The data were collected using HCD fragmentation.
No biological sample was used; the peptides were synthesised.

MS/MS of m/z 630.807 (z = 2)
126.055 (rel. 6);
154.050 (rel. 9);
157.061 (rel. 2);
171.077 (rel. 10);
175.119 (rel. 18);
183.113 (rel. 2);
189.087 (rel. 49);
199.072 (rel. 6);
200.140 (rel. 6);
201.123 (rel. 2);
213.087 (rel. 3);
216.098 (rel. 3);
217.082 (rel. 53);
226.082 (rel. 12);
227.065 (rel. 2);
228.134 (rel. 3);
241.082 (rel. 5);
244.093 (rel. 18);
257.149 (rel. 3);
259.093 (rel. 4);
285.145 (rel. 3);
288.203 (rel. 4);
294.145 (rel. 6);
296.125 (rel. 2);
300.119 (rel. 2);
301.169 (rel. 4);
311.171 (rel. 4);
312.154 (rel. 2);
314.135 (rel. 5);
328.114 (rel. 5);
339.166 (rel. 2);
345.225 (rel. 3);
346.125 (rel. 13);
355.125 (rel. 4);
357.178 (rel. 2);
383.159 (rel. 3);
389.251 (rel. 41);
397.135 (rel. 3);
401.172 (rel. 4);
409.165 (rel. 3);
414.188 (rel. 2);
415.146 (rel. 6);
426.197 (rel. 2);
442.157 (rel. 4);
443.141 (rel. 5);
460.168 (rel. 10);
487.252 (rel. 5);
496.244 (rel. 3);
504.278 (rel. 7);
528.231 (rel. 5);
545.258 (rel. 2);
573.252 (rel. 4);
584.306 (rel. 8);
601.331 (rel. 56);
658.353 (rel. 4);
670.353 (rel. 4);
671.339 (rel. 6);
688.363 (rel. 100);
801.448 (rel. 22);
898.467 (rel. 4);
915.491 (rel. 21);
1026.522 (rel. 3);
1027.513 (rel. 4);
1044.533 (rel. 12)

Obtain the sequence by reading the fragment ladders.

Given a precursor m/z of 630.807 and a charge of 2+, the neutral mass equals 1259.599 Da.

For the y series, read from the C-terminus and start from water plus a proton (19.018):
y1 175.119: +156.101 = R
y2 288.203: +113.084 = L/I
y3 389.251: +101.048 = T
y4 504.278: +115.027 = D
y5 601.331: +97.053 = P
y6 688.363: +87.032 = S
y7 801.448: +113.085 = L/I
y8 915.491: +114.043 = N
y9 1044.533: +129.042 = E
End of the y ladder to MH+: 216.07 = a gap that may be D + T, or E + S (this step gives no order)

Reading from the N-terminal end, the b series starts at a proton (1.007):
b2 217.082: +216.075 = a gap that may be D + T, or E + S (this step gives no order)
b3 346.125: +129.043 = E
b4 460.168: +114.043 = N
b5 573.252: +113.084 = L/I

Partial sequence: {216.075}ENLSPDTLR. I and L are not distinguished.

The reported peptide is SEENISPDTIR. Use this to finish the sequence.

- SE: calculated 216.075, observed 216.075
Total: 1259.599 Da calculated, 1259.599 Da from the precursor.

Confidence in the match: 99%
Ions assigned:
y1 175.119
IS-H2O internal 183.113
a2 189.087
b2-H2O 199.072
NI-CO internal 200.140
IS internal 201.123
PD internal 213.087
EN-CO internal 216.098
b2 217.082
EN-H2O internal 226.082
NI internal 228.134
EE-H2O internal 241.082
EN internal 244.093
EE internal 259.093
y2 288.203
PDT-H2O internal 296.125
SPD internal 300.119
y5 2+ 301.169
PDT internal 314.135
b3-H2O 328.114
ENI-H2O internal 339.166
b3 346.125
ENI internal 357.178
y3 389.251
b4-H2O 442.157
b4-NH3 443.141
b4 460.168
y4-NH3 487.252
y4 504.278
a5 545.258
b5 573.252
y5-NH3 584.306
y5 601.331
y6-H2O 670.353
y6-NH3 671.339
y6 688.363
y7 801.448
y8-NH3 898.467
y8 915.491
y9-H2O 1026.522
y9-NH3 1027.513
y9 1044.533